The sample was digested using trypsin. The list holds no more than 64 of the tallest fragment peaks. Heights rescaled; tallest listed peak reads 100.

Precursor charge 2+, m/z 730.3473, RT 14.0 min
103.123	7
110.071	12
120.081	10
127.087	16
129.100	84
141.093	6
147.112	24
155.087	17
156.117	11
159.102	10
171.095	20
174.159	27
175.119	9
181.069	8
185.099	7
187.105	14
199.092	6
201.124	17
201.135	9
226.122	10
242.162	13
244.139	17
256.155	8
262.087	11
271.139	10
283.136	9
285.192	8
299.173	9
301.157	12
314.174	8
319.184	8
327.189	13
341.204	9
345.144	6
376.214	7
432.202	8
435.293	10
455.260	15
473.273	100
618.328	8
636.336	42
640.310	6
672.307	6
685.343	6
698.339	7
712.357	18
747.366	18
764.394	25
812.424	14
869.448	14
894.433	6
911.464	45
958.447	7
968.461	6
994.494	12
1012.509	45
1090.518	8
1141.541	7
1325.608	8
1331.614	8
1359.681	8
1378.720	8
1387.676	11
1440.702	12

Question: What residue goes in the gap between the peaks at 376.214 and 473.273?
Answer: Between the peaks lies a gap of 97.059, matching proline (P), for which the residue mass is 97.053.

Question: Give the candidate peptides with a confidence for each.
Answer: VSNM[Oxidation]TFQYPGTAK
Match confidence: firm, 99%

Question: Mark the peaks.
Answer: 147.112 is y1, 376.214 is y4, 473.273 is y5, 636.336 is y6, 764.394 is y7, 911.464 is y8, 1012.509 is y9, 187.105 is b2, 201.124 is y2-NH3, 455.260 is y5-H2O, 618.328 is y6-H2O, 747.366 is y7-NH3, 894.433 is y8-NH3, 994.494 is y9-H2O, 1141.541 is y10-H2O, 672.307 is y12-NH3^2, 283.136 is b3-H2O, 262.087 is internal NM[Oxidation], 120.081 is immonium F

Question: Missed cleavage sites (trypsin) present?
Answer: No missed sites.

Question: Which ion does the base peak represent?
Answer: The identity of the m/z 473.273 peak is y5: the last 5 residues (PGTAK), charge 1+.

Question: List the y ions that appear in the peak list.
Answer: y1, y4, y5, y6, y7, y8 and y9.

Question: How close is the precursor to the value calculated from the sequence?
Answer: Theory gives m/z 730.3479; the error is then -0.9 ppm.